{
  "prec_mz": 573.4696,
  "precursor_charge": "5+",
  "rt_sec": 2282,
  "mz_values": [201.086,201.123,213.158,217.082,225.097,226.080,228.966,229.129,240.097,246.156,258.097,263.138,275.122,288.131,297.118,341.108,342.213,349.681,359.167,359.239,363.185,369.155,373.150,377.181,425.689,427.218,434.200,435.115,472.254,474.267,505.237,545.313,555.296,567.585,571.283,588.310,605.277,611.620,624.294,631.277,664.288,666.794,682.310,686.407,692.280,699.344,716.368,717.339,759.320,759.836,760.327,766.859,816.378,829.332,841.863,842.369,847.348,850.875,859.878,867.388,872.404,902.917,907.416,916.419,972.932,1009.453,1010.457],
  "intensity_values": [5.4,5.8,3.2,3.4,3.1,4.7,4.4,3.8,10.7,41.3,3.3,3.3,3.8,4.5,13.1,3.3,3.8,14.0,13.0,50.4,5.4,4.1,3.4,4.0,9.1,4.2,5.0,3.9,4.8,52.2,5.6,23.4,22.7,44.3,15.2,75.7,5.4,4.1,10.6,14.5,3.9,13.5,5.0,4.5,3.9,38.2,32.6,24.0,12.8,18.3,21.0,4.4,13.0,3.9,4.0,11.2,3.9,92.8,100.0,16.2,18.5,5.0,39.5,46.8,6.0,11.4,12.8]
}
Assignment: EAWADHHLGDRDSLDLMGQQNDLAR
Confidence: strong
Modified residues: none
Precursor error: +0.4 ppm
Bond coverage: 10 of 24
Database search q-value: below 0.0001
Precursor neutral mass: 2862.312 Da
Order taken from the database: E1-A2, W3-H7, L8-D15, M17-G18, A24-R25
Ions assigned:
- b(2), 201.086
- internal SL, 201.123
- y(2)-NH3, 229.129
- y(2), 246.156
- y(3)-NH3, 342.213
- y(6)-H2O++, 349.681
- a(3), 359.167
- y(3), 359.239
- b(3)-H2O, 369.155
- internal WAD, 373.150
- internal RDSL, 472.254
- y(4), 474.267
- y(5)-NH3, 571.283
- y(5), 588.310
- b(6)-H2O, 692.280
- y(6)-NH3, 699.344
- y(6), 716.368
- b(7)-H2O, 829.332
- b(7), 847.348
- b(15)-H2O++, 850.875
- b(15)++, 859.878
- b(16)-H2O++, 907.416
- b(16)++, 916.419
- b(17)-H2O++, 972.932
- b(18)++, 1010.457

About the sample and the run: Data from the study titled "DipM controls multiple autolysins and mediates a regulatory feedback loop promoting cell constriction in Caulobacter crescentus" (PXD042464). The sample comes from Caulobacter vibrioides. The sample: strain: NA1000 derivative; material: cells; extract: anti-FLAG co-immunoprecipitation after formaldehyde crosslinking. Enzyme: trypsin. Tandem mass spectra were obtained on Q Exactive Plus by means of HCD fragmentation.